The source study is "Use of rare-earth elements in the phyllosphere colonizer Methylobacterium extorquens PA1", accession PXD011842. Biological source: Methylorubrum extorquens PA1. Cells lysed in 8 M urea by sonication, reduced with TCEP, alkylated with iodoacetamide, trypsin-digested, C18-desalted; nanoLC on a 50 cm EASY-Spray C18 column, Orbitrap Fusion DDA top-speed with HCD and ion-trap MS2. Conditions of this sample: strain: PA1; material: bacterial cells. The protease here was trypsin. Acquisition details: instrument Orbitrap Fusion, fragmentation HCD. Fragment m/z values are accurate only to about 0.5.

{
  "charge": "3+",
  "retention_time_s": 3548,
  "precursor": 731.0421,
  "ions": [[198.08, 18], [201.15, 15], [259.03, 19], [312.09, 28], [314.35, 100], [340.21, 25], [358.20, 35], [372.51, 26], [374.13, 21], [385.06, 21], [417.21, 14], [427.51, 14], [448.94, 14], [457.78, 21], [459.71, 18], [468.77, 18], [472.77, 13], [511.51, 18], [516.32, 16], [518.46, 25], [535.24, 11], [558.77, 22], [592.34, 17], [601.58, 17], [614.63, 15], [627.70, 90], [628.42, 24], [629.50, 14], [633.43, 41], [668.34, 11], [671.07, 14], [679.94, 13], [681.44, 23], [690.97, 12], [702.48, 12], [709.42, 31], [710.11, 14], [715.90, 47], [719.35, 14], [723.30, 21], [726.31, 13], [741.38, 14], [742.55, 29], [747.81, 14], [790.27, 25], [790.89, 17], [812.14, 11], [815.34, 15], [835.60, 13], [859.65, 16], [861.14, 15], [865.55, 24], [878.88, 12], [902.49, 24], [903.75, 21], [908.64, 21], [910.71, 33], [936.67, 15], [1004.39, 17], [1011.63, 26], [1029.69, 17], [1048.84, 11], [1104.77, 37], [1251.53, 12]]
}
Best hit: [Gln->pyro-Glu]-QQPVRGEGTLIDTADPGVQAR 0.98
PTMs: cyclisation to pyroglutamate on the N-terminus
Elemental formula: C92H151N29O33
Calculated mass: 2190.1029 Da
Error: +0.7 ppm
Explained intensity: 24%
Measured neutral mass: 2190.104 Da
Order not shown by the fragments: Q1-V4, G6-G8, D12-A14, P16-R21
Annotated peaks: y6+ at 627.70 | y6++ at 314.35 | y7+ at 742.55 | y10+ at 1029.69 | y12++ at 628.42 | y17++ at 878.88 | b5+ at 592.34 | b8+ at 835.60 | b9+ at 936.67 | b9++ at 468.77